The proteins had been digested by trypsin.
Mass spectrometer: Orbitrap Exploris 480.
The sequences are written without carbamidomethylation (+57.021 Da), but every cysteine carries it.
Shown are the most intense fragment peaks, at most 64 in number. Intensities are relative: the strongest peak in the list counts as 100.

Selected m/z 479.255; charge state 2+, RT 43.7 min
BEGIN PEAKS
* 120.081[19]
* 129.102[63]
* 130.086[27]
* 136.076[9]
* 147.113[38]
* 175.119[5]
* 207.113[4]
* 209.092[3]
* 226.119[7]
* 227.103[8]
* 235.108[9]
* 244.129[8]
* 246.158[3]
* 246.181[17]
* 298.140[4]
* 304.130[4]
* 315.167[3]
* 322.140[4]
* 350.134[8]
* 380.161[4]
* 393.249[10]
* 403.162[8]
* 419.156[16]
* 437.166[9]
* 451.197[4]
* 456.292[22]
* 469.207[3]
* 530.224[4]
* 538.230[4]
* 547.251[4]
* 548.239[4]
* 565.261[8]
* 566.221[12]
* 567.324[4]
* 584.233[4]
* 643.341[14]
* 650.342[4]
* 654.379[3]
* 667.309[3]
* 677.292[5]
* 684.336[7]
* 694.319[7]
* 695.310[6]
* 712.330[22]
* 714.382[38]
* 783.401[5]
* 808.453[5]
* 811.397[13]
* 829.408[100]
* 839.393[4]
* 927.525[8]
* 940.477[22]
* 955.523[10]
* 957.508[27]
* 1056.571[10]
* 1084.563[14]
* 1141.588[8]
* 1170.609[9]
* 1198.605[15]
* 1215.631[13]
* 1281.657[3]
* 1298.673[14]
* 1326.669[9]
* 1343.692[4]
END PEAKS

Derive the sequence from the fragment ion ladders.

In neutral form, the 2+ precursor at m/z 479.255 has a mass of 956.495 Da.

Stepping through the y ions from the C-terminus, beginning from water plus a proton (19.018):
y1 147.113: +128.095 = K
y2 246.181: +99.068 = V
y3 393.249: +147.068 = F
y5 643.341: +250.092 = maybe S + Y; order not shown
y6 714.382: +71.041 = A
y7 829.408: +115.026 = D
Mass difference, last y ion to MH+: 128.09 = K

b ladder as read from the N-terminus, with a proton (1.007) as the base:
b2 244.129: +243.122 = maybe D + K, or R + S; order not shown
b3 315.167: +71.038 = A
b5 565.261: +250.094 = maybe S + Y; order not shown
b6 712.330: +147.069 = F
b7 811.397: +99.067 = V
Between the last b ion and the whole peptide (MH+ - H2O): 128.10 = K

These singly charged ions give only part of the sequence: KDA{250.094}FVK.

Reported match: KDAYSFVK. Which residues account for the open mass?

The gap of 250.094 is YS, calculated 250.095.
The whole peptide comes to 956.497 Da, against 956.495 measured.

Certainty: very strong
Identified fragments: 120.081 is imm. F, 129.102 is y1-H2O, 130.086 is y1-NH3, 136.076 is imm. Y, 147.113 is y1, 207.113 is internal AY-CO, 226.119 is b2-H2O, 227.103 is b2-NH3, 235.108 is internal AY, 244.129 is b2, 246.181 is y2, 298.140 is b3-NH3, 304.130 is internal AYS-H2O, 315.167 is b3, 322.140 is internal AYS, 350.134 is internal DAY, 393.249 is y3, 437.166 is internal DAYS, 469.207 is internal AYSF, 547.251 is b5-H2O, 548.239 is b5-NH3, 565.261 is b5, 643.341 is y5, 684.336 is a6, 694.319 is b6-H2O, 695.310 is b6-NH3, 712.330 is b6, 714.382 is y6, 783.401 is a7, 811.397 is b7, 829.408 is y7, 957.508 is parent